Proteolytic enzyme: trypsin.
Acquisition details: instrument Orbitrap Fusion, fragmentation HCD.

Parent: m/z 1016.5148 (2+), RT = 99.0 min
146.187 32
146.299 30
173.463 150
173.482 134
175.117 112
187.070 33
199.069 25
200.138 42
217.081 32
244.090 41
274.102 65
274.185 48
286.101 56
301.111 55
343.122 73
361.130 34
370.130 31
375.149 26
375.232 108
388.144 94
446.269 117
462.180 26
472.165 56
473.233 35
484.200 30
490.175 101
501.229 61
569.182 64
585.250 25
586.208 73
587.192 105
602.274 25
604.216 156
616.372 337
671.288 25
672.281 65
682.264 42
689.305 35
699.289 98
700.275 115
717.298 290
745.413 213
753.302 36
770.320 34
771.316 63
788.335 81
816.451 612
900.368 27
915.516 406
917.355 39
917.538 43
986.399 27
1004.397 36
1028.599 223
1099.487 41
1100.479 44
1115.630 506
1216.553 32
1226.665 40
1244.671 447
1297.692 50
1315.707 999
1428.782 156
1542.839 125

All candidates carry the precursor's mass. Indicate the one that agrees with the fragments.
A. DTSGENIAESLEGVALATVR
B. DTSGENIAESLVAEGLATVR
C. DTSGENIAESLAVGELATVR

(B)

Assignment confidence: 0.99
Peak assignments: 175.117 -> y1, 187.070 -> GE internal, 199.069 -> b2-H2O, 217.081 -> b2, 244.090 -> EN internal, 274.102 -> SGE internal, 274.185 -> y2, 286.101 -> b3-H2O, 301.111 -> GEN internal, 343.122 -> b4-H2O, 361.130 -> b4, 375.149 -> TSGE internal, 375.232 -> y3, 388.144 -> SGEN internal, 446.269 -> y4, 462.180 -> a5, 472.165 -> b5-H2O, 490.175 -> b5, 586.208 -> b6-H2O, 587.192 -> b6-NH3, 604.216 -> b6, 616.372 -> y6, 689.305 -> a7, 699.289 -> b7-H2O, 700.275 -> b7-NH3, 717.298 -> b7, 745.413 -> y7, 770.320 -> b8-H2O, 788.335 -> b8, 816.451 -> y8, 915.516 -> y9, 986.399 -> b10-H2O, 1028.599 -> y10, 1099.487 -> b11-H2O, 1115.630 -> y11, 1216.553 -> b12, 1226.665 -> y12-H2O, 1244.671 -> y12, 1297.692 -> y13-H2O, 1315.707 -> y13, 1428.782 -> y14, 1542.839 -> y15